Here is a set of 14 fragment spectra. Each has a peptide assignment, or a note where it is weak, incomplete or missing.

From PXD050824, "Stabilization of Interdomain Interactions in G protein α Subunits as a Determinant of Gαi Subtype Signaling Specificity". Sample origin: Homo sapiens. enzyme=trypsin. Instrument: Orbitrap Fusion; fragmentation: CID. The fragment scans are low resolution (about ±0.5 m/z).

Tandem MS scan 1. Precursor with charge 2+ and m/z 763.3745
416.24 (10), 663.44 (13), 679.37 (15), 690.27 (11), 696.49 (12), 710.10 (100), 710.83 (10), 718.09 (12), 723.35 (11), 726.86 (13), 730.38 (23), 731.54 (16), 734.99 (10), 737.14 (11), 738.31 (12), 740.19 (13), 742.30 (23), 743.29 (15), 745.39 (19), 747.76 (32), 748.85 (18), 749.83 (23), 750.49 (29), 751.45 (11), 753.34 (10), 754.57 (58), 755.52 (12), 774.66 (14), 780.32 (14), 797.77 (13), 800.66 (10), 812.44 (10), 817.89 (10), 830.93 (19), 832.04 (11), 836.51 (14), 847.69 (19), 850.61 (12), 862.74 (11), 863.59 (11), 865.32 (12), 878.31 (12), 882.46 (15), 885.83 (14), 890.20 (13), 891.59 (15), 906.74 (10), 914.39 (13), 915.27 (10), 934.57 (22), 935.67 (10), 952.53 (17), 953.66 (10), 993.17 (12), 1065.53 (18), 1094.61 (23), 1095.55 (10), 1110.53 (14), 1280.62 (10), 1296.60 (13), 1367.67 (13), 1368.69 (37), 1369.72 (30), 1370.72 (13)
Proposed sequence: no peptide assigned

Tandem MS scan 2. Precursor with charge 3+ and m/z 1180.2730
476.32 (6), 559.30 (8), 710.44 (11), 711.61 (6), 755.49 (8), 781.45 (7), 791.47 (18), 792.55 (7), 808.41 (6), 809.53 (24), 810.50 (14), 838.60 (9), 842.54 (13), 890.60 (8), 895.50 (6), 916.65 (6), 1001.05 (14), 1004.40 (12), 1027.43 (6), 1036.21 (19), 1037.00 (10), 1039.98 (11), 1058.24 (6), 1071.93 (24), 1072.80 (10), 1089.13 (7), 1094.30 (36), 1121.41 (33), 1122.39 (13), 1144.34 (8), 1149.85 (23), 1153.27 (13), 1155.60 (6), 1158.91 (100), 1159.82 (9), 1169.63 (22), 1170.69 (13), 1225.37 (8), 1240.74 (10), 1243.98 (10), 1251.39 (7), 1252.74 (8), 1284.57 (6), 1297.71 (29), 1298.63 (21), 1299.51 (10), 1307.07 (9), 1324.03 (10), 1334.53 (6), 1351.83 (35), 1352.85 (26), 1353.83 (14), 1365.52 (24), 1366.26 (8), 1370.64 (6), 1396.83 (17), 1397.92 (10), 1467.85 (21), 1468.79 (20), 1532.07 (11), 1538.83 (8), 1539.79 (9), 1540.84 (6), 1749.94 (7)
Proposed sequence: [TMT6plex]-FVFSVPQM[Oxidation]AVPEGDLHAAVGAPVMSPLSPGER as its M+1 isotope
How sure: probable, 90%
Could also be: [TMT6plex]-FVFSVP[Oxidation]QMAVPEGDLHAAVGAPVMSPLSPGER as its M+1 isotope (unlikely, 10%)
Same sequence; the site is what is uncertain.
Monoisotopic mass: 3536.7999 Da; Protein: Protein AHNAK2 (AHNAK2, Q8IVF2); Organism: Homo sapiens
Peaks accounted for (top candidate): {"y22++": 1094.30, "b10": 1351.83, "b19++": 1121.41, "y13": 1297.71, "b10 isotope": 1352.85, "b18++": 1071.93, "y27++": 1365.52, "b5": 809.53, "b20++": 1149.85, "y11": 1169.63, "y13 isotope": 1298.63, "y15": 1467.85, "y15 isotope": 1468.79, "b17++": 1036.21, "b5-H2O": 791.47, "y14": 1396.83, "b5 isotope": 810.50, "y11 isotope": 1170.69, "y8": 842.54, "y30++ or b28-H2O++": 1532.07, "b4": 710.44, "y12": 1240.74, "y14 isotope": 1397.92, "y16 isotope": 1539.79, "y17++": 838.60, "y7": 755.49, "y16": 1538.83, "b9": 1252.74, "b5-H2O isotope": 792.55, "b14": 1749.94, "b2": 476.32, "b4 isotope": 711.61}

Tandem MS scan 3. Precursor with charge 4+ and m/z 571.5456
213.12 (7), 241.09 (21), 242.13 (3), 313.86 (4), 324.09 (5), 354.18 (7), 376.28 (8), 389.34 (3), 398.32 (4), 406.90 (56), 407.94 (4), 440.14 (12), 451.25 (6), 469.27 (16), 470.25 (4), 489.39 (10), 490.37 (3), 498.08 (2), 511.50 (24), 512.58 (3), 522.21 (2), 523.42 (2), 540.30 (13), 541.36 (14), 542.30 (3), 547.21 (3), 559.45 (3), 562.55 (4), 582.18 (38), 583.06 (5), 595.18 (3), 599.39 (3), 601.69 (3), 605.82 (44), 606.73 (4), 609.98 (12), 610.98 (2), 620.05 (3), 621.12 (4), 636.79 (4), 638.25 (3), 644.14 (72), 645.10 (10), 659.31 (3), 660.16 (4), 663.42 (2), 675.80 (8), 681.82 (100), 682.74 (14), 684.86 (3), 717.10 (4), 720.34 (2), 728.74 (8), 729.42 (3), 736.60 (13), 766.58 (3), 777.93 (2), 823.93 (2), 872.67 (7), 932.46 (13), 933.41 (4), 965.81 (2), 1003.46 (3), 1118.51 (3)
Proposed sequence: not identified

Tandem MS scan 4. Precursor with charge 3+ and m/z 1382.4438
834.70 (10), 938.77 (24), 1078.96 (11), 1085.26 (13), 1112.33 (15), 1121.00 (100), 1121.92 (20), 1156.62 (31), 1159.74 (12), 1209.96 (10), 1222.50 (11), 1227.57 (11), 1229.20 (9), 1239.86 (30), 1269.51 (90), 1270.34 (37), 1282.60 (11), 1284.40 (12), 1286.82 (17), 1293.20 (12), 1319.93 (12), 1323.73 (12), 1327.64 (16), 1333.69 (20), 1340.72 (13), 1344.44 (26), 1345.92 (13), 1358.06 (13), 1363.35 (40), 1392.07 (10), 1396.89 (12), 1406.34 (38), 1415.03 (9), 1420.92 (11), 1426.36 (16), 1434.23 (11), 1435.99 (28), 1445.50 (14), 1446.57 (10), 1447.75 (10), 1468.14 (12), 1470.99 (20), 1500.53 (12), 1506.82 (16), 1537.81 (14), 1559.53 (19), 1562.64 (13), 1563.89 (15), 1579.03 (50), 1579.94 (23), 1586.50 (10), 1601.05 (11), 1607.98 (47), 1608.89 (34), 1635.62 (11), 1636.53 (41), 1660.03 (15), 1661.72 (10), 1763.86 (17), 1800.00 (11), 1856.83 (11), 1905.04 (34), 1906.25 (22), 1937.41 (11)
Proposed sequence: [TMT6plex]-APLPSASTSPAPTTVPEAPGPLPSLPLEPSLLSGVVQALR as its M+1 isotope
How sure: possible, 60%
Could also be: another sequence or form (possible, 40%)
Peaks accounted for: {"y22++": 1121.00, "y25++": 1269.51, "y15": 1579.03, "b15": 1607.98, "b18": 1905.04, "b15 isotope": 1608.89, "y23++": 1156.62, "y12": 1239.86, "y18++": 938.77, "y15 isotope": 1579.94, "b24++": 1227.57, "b21++": 1078.96}

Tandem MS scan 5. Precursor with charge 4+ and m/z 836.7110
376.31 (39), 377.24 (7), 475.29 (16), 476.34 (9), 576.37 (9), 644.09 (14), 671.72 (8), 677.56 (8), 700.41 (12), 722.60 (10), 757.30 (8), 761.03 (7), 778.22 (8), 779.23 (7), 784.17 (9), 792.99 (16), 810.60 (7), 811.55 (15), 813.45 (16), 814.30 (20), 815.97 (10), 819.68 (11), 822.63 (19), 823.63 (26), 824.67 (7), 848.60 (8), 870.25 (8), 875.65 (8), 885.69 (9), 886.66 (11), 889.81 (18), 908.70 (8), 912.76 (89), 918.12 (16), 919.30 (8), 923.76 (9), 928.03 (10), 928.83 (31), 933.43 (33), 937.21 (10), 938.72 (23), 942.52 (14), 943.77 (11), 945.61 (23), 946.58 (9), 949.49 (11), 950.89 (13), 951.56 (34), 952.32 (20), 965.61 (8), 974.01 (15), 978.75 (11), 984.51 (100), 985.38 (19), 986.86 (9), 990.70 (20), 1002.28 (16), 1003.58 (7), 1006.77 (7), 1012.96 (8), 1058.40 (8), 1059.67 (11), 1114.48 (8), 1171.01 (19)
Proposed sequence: [TMT6plex]-DELILEGN[Deamidated]DIELVSNSAALIQQATTVK[TMT6plex]
How sure: likely, 75%
Could also be: [TMT6plex]-DELILEGNDIELVSN[Deamidated]SAALIQQATTVK[TMT6plex] (unlikely, 5%); another sequence or form (unlikely, 20%)
Same sequence; the site is what is uncertain.
Peaks accounted for (top candidate): {"y1": 376.31, "b5": 813.45, "y2": 475.29, "b6": 942.52, "b4": 700.41, "y16++": 937.21, "b16++": 986.86, "y3": 576.37, "b8": 1114.48, "y18++": 1058.40, "y4": 677.56, "y1 isotope": 377.24}

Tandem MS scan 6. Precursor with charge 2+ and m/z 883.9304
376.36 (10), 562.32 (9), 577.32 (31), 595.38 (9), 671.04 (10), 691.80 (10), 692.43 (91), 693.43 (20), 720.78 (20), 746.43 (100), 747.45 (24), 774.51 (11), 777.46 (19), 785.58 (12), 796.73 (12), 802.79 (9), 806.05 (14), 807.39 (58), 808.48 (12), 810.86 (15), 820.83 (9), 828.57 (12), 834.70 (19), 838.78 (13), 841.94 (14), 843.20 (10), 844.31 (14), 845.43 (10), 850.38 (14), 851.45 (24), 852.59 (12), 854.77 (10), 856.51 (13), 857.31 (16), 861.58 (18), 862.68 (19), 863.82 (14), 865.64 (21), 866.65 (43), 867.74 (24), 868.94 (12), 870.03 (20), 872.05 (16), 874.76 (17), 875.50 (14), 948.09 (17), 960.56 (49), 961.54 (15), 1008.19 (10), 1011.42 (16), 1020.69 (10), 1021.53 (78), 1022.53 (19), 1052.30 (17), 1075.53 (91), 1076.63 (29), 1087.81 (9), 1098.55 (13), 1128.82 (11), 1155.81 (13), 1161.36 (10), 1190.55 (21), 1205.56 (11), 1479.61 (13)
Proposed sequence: [TMT6plex]-AFEN[Deamidated]DVDALC[Carbamidomethyl]NLR
How sure: confident, 99%
Monoisotopic mass: 1765.8508 Da; Precursor error: -2.6 ppm; Protein: Propionyl-CoA carboxylase beta chain, mitochondrial (PCCB, P05166); Organism: Homo sapiens
Peaks accounted for: {"y6": 746.43, "b4": 692.43, "y9": 1075.53, "b7": 1021.53, "b5": 807.39, "y8": 960.56, "b3": 577.32, "y9 isotope": 1076.63, "y6 isotope": 747.45, "y10": 1190.55, "b4 isotope": 693.43, "b7 isotope": 1022.53, "y7": 861.58, "y8 isotope": 961.54, "b11": 1479.61, "b5 isotope": 808.48, "b9": 1205.56, "y4": 562.32}

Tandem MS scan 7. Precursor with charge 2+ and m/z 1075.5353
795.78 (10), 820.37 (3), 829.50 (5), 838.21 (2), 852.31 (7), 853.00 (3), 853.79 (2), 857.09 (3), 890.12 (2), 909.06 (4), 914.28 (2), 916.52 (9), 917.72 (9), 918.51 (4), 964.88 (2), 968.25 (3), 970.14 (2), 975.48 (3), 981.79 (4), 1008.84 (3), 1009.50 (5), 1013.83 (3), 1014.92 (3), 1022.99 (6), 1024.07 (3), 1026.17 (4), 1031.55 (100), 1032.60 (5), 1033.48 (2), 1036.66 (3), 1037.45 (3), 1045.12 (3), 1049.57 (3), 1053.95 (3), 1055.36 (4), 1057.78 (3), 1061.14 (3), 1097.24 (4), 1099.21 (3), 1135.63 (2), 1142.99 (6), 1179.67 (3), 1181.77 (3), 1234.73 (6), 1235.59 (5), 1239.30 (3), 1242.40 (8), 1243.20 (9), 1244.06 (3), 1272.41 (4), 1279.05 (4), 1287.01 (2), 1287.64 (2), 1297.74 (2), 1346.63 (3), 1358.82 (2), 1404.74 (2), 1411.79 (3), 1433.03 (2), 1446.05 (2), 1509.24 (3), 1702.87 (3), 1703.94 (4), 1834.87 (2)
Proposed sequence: [TMT6plex]-ISGNLDSPEGGFDAIMQVA
How sure: likely, 70%
Could also be: another sequence or form (unlikely, 30%)
Peaks accounted for: {"b7": 916.52, "y12": 1234.73, "y12 isotope": 1235.59, "b6": 829.50, "b10-H2O": 1181.77}

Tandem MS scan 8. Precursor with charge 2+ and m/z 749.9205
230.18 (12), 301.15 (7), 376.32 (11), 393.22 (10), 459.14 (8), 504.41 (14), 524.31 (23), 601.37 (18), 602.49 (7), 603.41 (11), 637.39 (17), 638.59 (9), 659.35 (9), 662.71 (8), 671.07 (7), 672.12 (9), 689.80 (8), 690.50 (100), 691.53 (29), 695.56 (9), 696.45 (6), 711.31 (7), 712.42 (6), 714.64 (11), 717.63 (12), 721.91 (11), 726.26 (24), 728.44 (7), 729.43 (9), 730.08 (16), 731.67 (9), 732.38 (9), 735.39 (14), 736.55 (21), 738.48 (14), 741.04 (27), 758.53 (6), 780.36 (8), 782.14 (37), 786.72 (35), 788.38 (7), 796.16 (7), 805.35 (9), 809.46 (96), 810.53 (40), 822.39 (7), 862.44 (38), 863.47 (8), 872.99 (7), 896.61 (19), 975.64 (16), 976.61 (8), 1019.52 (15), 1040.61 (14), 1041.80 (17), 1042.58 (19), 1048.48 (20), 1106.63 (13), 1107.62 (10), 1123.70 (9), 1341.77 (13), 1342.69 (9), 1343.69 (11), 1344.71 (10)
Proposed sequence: [TMT6plex]-YMIGN[Deamidated]SVQK[TMT6plex]
How sure: confident, 99%
Monoisotopic mass: 1497.8267 Da; Precursor error: -0.2 ppm; Protein: Erbin (ERBIN, Q96RT1); Organism: Homo sapiens
Peaks accounted for: {"y4": 690.50, "b5": 809.46, "b5 isotope": 810.53, "y6": 862.44, "y4 isotope": 691.53, "p-H2O++": 741.04, "b2": 524.31, "b6": 896.61, "b3": 637.39, "y7": 975.64, "y2": 504.41, "y8": 1106.63, "y1": 376.32, "y3": 603.41, "b1": 393.22, "y8 isotope": 1107.62, "b8": 1123.70, "b3 isotope": 638.59, "y6 isotope": 863.47, "y7 isotope": 976.61, "y5-NH3": 788.38}

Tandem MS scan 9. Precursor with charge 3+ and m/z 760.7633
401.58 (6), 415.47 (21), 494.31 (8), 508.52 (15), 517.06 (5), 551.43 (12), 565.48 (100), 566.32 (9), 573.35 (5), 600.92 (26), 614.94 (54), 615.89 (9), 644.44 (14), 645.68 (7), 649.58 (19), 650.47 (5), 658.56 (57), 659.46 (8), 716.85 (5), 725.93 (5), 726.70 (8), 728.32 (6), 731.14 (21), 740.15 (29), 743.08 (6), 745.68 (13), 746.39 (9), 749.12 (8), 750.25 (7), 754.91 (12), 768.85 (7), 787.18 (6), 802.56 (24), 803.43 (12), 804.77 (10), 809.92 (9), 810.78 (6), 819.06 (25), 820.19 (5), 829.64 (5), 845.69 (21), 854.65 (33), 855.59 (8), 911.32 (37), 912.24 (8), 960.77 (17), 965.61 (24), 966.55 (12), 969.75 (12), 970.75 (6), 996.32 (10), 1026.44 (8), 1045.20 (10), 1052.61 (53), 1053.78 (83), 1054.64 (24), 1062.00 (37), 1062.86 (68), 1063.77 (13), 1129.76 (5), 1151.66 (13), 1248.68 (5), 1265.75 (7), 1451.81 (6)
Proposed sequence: none found

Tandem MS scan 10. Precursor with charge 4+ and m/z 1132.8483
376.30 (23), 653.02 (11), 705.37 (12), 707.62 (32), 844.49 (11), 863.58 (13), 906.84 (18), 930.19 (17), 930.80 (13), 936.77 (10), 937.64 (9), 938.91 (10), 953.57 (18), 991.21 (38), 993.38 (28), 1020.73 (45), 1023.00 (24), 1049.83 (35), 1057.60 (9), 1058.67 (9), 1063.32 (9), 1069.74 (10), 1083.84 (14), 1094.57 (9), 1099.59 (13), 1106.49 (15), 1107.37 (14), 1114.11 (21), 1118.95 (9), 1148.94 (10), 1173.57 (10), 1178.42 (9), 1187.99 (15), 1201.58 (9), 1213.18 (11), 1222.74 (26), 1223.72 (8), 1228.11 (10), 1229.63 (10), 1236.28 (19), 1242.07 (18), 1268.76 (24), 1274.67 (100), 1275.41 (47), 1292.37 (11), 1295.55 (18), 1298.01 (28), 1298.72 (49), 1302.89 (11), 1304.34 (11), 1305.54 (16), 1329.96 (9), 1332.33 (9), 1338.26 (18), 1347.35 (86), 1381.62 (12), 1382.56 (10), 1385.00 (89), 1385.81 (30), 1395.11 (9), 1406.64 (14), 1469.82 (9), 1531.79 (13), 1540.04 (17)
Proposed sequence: [TMT6plex]-VHISDASTHQPVADALIEIFTN[Deamidated]QASIASGTSGTDGVAFIK[TMT6plex]
How sure: possible, 45%
Could also be: [TMT6plex]-VHISDASTHQPVADALIEIFTNQASIASGTSGTDGVAFIK[TMT6plex] as its M+1 isotope (possible, 40%); [TMT6plex]-VHISDASTHQPVADALIEIFTNQ[Deamidated]ASIASGTSGTDGVAFIK[TMT6plex] (unlikely, 5%)
The extra dalton could be deamidation or an isotope peak.
Protein: Protein FAM171A1 (FAM171A1, Q5VUB5); Organism: Homo sapiens
Peaks accounted for (top candidate): {"b36+++": 1274.67, "b37+++": 1298.72, "y4": 707.62, "b17++": 993.38, "y1": 376.30, "b35+++": 1242.07, "y14": 1540.04, "b20++": 1187.99, "y6": 863.58, "b24+++": 930.80, "y12": 1381.62, "b14++": 844.49, "y12 isotope": 1382.56, "b16++": 936.77, "b18++": 1057.60}

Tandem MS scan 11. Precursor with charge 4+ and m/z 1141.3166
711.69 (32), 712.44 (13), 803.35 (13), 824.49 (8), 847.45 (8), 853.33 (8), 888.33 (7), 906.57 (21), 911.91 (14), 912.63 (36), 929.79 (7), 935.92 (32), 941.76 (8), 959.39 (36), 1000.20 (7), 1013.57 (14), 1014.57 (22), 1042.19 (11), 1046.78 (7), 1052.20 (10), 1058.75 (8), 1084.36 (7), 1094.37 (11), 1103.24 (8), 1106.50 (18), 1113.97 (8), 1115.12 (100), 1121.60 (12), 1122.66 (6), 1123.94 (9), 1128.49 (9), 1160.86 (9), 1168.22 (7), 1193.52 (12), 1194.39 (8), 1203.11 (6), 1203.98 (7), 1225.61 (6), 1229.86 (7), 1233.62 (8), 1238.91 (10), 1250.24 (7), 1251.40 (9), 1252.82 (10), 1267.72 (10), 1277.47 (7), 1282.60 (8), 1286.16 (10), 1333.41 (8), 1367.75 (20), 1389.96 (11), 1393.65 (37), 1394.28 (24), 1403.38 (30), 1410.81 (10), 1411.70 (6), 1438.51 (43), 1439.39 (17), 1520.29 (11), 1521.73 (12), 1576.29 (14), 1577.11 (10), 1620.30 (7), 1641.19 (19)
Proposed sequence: [TMT6plex]-K[TMT6plex]SPLTIC[Carbamidomethyl]YPEYAGSN[Deamidated]TYEEAAAYIQC[Carbamidomethyl]QFEDLNK[TMT6plex]
How sure: likely, 75%
Could also be: another sequence or form (unlikely, 25%)
Peaks accounted for: {"b22++": 1438.51, "b8++": 711.69, "b21++": 1403.38, "b21-H2O++": 1394.28, "b20++ or y22-H2O++": 1367.75, "b25++": 1641.19, "b14++": 1013.57, "b16++": 1121.60, "b23++": 1520.29, "b18++": 1267.72, "y9": 1410.81, "y17++": 1160.86, "y8": 1282.60, "y5": 847.45, "b10++": 824.49, "y9 isotope": 1411.70}

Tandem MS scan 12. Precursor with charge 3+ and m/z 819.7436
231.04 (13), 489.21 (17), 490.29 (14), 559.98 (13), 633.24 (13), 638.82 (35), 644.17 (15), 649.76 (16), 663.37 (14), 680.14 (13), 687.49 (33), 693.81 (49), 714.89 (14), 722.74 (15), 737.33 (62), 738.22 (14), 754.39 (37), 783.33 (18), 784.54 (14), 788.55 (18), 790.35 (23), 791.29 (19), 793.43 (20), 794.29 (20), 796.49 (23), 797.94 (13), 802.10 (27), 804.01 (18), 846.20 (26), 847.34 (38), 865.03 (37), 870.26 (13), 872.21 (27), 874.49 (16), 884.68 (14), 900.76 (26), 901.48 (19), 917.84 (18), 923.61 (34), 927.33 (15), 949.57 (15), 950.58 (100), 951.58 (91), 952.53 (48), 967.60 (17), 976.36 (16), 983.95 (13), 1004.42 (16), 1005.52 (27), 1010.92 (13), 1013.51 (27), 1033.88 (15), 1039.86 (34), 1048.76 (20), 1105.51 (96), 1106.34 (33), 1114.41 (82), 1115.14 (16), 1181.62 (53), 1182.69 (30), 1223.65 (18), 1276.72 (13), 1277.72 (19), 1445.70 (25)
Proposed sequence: [TMT6plex]-GAMPPAPVPAGTPAPPGPATMMPD
How sure: probable, 90%
Monoisotopic mass: 2456.2105 Da; Precursor error: -0.6 ppm; Protein: Non-POU domain-containing octamer-binding protein (NONO, Q15233); Organism: Homo sapiens; Specificity: one end was not made by the enzyme
Peaks accounted for: {"b8": 950.58, "b22++": 1114.41, "y12": 1181.62, "b6": 754.39, "b12++": 638.82, "b19-H2O++": 923.61, "b21-H2O++": 1039.86, "b13++": 687.49, "y12 isotope": 1182.69, "y10": 1013.51, "b21++": 1048.76, "b3": 489.21, "b12": 1276.72, "y2": 231.04}

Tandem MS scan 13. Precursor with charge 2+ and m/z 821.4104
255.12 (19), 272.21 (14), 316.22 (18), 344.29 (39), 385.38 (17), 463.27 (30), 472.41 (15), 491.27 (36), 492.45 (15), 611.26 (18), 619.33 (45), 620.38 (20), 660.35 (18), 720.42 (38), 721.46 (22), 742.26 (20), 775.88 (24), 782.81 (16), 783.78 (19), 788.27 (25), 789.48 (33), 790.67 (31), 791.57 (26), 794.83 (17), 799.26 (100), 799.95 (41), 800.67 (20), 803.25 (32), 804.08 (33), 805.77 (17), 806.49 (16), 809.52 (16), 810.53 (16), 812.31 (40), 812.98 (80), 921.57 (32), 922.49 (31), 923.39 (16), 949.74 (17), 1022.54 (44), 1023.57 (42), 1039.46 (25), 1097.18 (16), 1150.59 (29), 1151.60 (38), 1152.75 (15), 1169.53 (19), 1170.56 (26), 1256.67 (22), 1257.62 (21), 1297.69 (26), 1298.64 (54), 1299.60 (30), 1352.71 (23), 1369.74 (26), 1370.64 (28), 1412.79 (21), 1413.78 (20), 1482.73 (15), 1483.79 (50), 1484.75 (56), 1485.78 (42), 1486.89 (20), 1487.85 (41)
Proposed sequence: [TMT6plex]-NFQTTC[Carbamidomethyl]GMSLPR as its M+1 isotope
How sure: confident, 99%
Monoisotopic mass: 1639.8013 Da; Protein: Rho GTPase-activating protein 21 (ARHGAP21, Q5T5U3); Organism: Homo sapiens
Peaks accounted for: {"b3": 619.33, "y9": 1022.54, "p-H2O++": 812.31, "b1": 344.29, "b8-H2O": 1151.60, "b4": 720.42, "b2": 491.27, "y8": 921.57, "a2": 463.27, "y10": 1150.59, "b10 isotope": 1370.64, "b10": 1369.74, "y11": 1297.69, "b10-NH3": 1352.71, "b4 isotope": 721.46, "b9": 1256.67, "b9 isotope": 1257.62, "b3 isotope": 620.38, "y2-NH3": 255.12, "b8": 1169.53, "y6": 660.35, "a1": 316.22, "y3": 385.38, "y4": 472.41, "b8-H2O isotope": 1152.75, "b2 isotope": 492.45, "y2": 272.21}

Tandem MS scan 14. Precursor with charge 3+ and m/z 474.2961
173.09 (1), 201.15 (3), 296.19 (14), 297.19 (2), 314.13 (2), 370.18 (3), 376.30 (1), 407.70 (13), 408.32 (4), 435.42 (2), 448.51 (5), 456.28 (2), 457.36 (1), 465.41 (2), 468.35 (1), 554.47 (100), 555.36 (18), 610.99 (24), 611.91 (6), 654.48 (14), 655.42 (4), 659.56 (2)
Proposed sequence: ISIPDVGLHLK[TMT6plex]
How sure: confident, 99%
Monoisotopic mass: 1419.8652 Da; Precursor error: +0.9 ppm; Protein: Neuroblast differentiation-associated protein AHNAK (AHNAK, Q09666); Organism: Homo sapiens
Peaks accounted for: {"y8++": 554.47, "y9++": 610.99, "b3-H2O": 296.19, "y10++": 654.48, "y9+++": 407.70, "y6++": 448.51, "b2": 201.15}